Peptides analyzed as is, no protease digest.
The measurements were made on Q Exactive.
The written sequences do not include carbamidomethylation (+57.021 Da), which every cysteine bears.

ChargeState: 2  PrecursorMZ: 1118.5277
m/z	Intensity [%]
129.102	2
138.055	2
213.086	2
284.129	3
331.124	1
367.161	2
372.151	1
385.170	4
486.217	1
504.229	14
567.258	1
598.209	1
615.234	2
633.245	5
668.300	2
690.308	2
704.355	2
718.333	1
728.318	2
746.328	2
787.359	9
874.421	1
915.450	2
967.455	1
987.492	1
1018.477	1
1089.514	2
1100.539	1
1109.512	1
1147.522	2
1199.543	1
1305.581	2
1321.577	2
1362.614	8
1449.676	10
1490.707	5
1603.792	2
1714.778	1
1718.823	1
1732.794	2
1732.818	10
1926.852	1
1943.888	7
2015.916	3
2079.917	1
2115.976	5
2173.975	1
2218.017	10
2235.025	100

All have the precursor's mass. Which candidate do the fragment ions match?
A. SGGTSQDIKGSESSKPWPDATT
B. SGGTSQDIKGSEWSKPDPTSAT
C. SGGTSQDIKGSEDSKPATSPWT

The answer is SGGTSQDIKGSESSKPWPDATT, option A.

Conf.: confident
Assignments: 504.229 [y5]; 1732.818 [b17]; 1449.676 [b15]; 787.359 [y7]; 1362.614 [y13]; 1490.707 [y14]; 633.245 [b7]; 385.170 [int(PDAT)]; 2015.916 [b20]; 915.450 [y8]; 728.318 [b8-H2O]; 746.328 [b8]; 1147.522 [b12]; 1603.792 [y15]; 615.234 [b7-H2O]; 690.308 [y6]; 1089.514 [y10]; 1321.577 [b14]; 1305.581 [y12]; 668.300 [int(PWPDAT)]; 486.217 [y5-H2O]; 874.421 [b9]; 1718.823 [y16]; 1018.477 [b11]; 718.333 [a8]; 1109.512 [parent-H2O^2]; 967.455 [y18^2]; 1714.778 [b17-H2O]; 372.151 [b5-H2O]; 331.124 [int(SQD)]; 567.258 [int(PWPDA)]